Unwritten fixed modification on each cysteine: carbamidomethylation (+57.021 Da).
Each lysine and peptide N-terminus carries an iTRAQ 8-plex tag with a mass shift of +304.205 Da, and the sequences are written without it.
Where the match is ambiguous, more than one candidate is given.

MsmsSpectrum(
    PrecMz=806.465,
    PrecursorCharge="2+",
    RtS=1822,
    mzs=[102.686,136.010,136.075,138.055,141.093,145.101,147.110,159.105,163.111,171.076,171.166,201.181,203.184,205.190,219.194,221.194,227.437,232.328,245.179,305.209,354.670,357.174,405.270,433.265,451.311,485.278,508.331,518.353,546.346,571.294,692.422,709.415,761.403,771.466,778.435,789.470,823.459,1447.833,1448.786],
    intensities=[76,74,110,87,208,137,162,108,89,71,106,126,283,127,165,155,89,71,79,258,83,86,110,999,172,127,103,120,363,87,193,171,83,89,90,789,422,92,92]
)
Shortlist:
#1 QIYNPPSGK 0.99
Formula: C59[13C]14H118N18[15N]2O20; Theoretical neutral mass: 1610.9242 Da; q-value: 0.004; Precursor neutral mass: 1610.915 Da
Assignments:
b1: 433.27
y5: 789.47
b4: 823.46
b2: 546.35
cleaved tag: 305.21
y4: 692.42
y1: 451.31
b3: 709.42
a2: 518.35
a1: 405.27
imm(Y): 136.08
y2: 508.33
y5-H2O: 771.47

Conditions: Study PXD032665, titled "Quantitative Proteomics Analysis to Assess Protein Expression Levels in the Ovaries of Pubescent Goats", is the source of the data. Sample from Capra hircus. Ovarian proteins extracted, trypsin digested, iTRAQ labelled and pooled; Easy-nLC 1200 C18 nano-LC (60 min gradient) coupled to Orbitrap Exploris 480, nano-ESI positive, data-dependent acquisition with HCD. Sample details: strain: Anhui white goat; material: ovary; itraq mix: prepubertal and pubertal ovaries. Cleaved with trypsin.